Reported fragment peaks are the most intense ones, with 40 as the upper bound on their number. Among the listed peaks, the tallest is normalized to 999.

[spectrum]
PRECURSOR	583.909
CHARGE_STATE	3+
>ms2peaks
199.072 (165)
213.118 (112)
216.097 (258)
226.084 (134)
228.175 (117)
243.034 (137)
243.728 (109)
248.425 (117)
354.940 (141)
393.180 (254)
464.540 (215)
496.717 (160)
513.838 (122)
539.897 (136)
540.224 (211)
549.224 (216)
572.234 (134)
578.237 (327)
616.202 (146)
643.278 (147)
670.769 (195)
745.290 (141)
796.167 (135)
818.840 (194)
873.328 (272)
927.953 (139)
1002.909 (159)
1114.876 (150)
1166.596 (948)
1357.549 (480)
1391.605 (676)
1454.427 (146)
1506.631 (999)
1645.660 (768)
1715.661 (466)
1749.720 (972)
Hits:
1) NEDQRPHDYSDMDK (confident)
Modified residues: none
Molecular formula: C70H104N22O29S
Theoretical neutral mass: 1748.7060 Da
Intensity explained: 50%
Protein: Chorismate synthase ARO2 (ARO2, P28777)
Observed mass: 1748.705 Da
Order not shown by the fragments: N1-E2, Q4-R5, P6-H7, S10-D11, M12-K14
Identified fragments: 216.097 a2; 226.084 b2-H2O; 393.180 y3; 464.540 y11^3; 496.717 b8^2; 578.237 b9^2; 643.278 b5; 670.769 b11-NH3^2; 873.328 y7; 1357.549 b11; 1391.605 y11; 1506.631 y12; 1749.720 p

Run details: The biological source of the sample is Saccharomyces cerevisiae. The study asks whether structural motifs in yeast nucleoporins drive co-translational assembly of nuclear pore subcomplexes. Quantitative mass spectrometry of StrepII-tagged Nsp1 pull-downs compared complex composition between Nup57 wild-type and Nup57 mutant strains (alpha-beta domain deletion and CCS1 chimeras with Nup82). Recorded for this sample: material: affinity pull-down eluate. The peptides result from digestion with trypsin. The mass spectrometer used for acquisition was Orbitrap Fusion Lumos. Fragment peaks have been charge-reduced to 1+ wherever their charge could be determined.